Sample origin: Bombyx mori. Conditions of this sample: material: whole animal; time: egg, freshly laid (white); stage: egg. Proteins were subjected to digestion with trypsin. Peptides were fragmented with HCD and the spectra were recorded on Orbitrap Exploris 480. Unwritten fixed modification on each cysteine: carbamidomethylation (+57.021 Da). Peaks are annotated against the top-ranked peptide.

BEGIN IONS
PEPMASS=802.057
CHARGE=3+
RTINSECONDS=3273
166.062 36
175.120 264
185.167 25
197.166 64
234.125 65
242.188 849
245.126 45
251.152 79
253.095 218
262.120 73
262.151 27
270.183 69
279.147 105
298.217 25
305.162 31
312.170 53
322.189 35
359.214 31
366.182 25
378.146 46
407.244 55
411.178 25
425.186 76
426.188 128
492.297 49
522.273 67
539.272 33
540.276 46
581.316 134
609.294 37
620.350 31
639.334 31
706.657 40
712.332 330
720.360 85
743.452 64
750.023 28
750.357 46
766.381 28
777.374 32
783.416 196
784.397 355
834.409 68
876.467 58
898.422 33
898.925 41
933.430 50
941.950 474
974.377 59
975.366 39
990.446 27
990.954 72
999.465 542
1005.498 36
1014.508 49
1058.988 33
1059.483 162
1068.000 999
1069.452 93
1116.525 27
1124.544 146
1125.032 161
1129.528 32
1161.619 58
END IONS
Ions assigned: 1068.000 -> y17²⁺; 242.188 -> a2; 999.465 -> y16²⁺; 941.950 -> y15²⁺; 712.332 -> y17³⁺; 175.120 -> y1; 253.095 -> int HD; 1059.483 -> y17-NH3²⁺; 1124.544 -> y18²⁺; 581.316 -> y9²⁺; 720.360 -> y11²⁺; 251.152 -> int IH; 990.954 -> y16-NH3²⁺; 270.183 -> b2; 834.409 -> y13²⁺; 522.273 -> b4; 876.467 -> y7; 1161.619 -> y9; 407.244 -> b3; 933.430 -> y15-NH3²⁺; 492.297 -> y4; 750.357 -> y18³⁺+i; 898.925 -> y14²⁺+i; 609.294 -> b5; 1005.498 -> y8; 322.189 -> y2; 1058.988 -> y17-H2O²⁺; 898.422 -> y14²⁺; 777.374 -> y12²⁺; 305.162 -> y2-NH3; 620.350 -> y5; 750.023 -> y18³⁺; 990.446 -> y16-H2O²⁺; 366.182 -> int IHD
Candidate: [+43.0058]-IIHDSQNNYDREQQQGLFR (80%)
Neutral mass: 2403.149 Da